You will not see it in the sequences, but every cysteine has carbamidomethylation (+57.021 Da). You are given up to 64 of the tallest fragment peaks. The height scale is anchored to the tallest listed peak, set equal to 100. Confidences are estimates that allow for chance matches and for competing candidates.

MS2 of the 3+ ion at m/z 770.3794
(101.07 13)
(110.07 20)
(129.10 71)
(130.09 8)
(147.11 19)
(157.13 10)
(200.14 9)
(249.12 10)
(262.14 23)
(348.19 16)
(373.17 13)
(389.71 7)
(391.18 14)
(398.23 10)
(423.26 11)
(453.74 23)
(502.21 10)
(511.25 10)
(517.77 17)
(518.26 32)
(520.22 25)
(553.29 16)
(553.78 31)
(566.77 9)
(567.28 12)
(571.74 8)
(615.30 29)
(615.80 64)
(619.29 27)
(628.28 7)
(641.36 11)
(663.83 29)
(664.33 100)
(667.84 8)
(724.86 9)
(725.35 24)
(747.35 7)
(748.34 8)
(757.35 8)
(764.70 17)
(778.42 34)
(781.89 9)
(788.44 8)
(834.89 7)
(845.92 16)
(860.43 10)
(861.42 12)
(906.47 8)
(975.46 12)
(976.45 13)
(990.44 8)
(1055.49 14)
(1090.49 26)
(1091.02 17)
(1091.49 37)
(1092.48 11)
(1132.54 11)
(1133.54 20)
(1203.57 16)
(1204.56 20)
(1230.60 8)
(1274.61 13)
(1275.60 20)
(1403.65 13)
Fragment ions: {"147.11": "y1+", "262.14": "y2+", "391.18": "y3+", "520.22": "y4+", "619.29": "y5+", "747.35": "y6+", "860.43": "y7+", "975.46": "y8+", "1090.49": "y9+", "1203.57": "y10+", "1274.61": "y11+", "1403.65": "y12+", "834.89": "y14++", "1055.49": "y18++", "1091.02": "y19++", "200.14": "b2+", "641.36": "b6+", "778.42": "b7+", "389.71": "b7++", "906.47": "b8+", "453.74": "b8++", "518.26": "b9++", "553.78": "b10++", "667.84": "b12++", "725.35": "b13++", "781.89": "b14++", "845.92": "b15++", "129.10": "y1-H2O+", "130.09": "y1-NH3+", "373.17": "y3-H2O+", "502.21": "y4-H2O+", "757.35": "y13-H2O++", "990.44": "y17-NH3++", "764.70": "precursor-NH3+++", "101.07": "Q immonium", "110.07": "H immonium", "1275.60": "y11+ iso1"}
Candidate peptides: {"KALQEAHQQ[+0.9840]ALDDLQVEEDK": "95%"}
Modified residues: deamidation on Q9
Formula: C97H157N27O38
Precursor error: -0.8 ppm
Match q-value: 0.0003
Source protein: Myosin-6 (MYH6, P13533)
Protein positions: 999-1018

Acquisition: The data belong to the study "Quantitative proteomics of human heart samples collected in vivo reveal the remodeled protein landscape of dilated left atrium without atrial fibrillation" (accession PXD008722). The sample is from Homo sapiens. Tissue homogenized, TCA precipitated, reduced/alkylated, Lys-C/trypsin in-solution digest, C18 SepPak desalting, high-pH reversed-phase prefractionation into 12 fractions; nano-LC C18 1 h gradient, Q Exactive HF, positive ESI, data-dependent Top12 HCD. Sample conditions: material: right atrium biopsy; clinical group: mitral valve regurgitation; fraction: 11. Protein cleavage by trypsin. Ions fragmented via HCD.